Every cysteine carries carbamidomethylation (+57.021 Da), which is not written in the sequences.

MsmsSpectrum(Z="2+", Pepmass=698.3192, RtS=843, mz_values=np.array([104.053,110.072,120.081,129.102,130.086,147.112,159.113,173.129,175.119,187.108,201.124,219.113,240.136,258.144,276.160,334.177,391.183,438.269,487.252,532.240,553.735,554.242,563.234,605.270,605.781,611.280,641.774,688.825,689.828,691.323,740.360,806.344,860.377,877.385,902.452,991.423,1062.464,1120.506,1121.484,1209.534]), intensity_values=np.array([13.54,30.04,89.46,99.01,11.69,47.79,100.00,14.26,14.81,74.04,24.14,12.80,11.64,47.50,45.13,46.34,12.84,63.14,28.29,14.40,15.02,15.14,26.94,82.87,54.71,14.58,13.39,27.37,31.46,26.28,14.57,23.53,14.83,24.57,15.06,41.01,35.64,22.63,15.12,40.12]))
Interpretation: SVFANADKGDDEK - 90%
PTMs: none
Elemental formula: C58H90N16O24
Monoisotopic mass: 1394.6314 Da
Precursor error: -5.4 ppm
Measured neutral mass: 1394.624 Da
Order not shown by the fragments: S1-V2, G9-D10
Identified fragments:
- y1, 147.112
- y2, 276.160
- y3, 391.183
- y5, 563.234
- y6, 691.323
- y7, 806.344
- y8, 877.385
- y9, 991.423
- y10, 1062.464
- y11, 1209.534
- y11++, 605.270
- b2, 187.108
- b3, 334.177
- b11, 1120.506
- y1-H2O, 129.102
- y1-NH3, 130.086
- y2-H2O, 258.144
- y8-NH3, 860.377
- a2, 159.113
- int(FA), 219.113
- immonium F, 120.081

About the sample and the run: Source species: Homo sapiens. The sample: run type: fraction series; strain: Hep3B; material: cells; health: hepatocellular carcinoma; method: Q Exactive, data-dependent LC-MS/MS; fraction: fraction 16. Fragmentation was carried out by HCD.